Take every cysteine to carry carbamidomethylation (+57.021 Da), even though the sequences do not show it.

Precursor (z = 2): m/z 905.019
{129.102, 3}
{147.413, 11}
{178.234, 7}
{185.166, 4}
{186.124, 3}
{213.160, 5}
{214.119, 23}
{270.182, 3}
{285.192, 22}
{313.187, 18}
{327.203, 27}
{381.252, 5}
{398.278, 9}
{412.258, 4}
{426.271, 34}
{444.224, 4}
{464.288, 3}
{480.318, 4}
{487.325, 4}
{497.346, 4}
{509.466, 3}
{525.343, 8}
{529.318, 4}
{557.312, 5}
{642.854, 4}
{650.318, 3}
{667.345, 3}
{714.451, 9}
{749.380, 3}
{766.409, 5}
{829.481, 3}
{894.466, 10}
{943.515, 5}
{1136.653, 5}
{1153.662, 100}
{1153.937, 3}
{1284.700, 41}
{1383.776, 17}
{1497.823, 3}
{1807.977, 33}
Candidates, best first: {"VGGVLVMPLNDNLVQIK": "99%"}
Mods: none; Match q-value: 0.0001; Source protein: Uncharacterized protein LOC113504677 (LOC113504677, A0A7E5WQ69); Stretches of unproven order: V1-G3, P8-L9, N12-L13, V14-K17
What each peak is: 129.102 a2 | 185.166 int VL-CO | 186.124 a3 | 213.160 int VL | 214.119 b3 | 270.182 int GVL | 285.192 a4 | 313.187 b4 | 327.203 int NLV | 398.278 a5 | 426.271 b5 | 487.325 y4 | 497.346 a6 | 525.343 b6 | 642.854 y11²⁺ | 667.345 int PLNDNL | 714.451 y6 | 829.481 y7 | 943.515 y8 | 1153.662 y10 | 1284.700 y11 | 1383.776 y12

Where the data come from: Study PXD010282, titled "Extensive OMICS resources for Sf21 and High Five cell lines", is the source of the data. Organisms in this study: Spodoptera frugiperda and Trichoplusia ni. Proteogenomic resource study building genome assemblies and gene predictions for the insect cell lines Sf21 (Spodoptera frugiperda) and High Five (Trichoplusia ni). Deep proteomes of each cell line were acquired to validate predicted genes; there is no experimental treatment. Conditions of this sample: strain: High Five; material: cells; extract: tryptic peptides, high pH reversed-phase prefractionated; method: MaxQuant Andromeda peak list, HCD FTMS. Digested with trypsin. Multiply charged fragments may be listed at their singly charged m/z, since the data were charge-deconvoluted.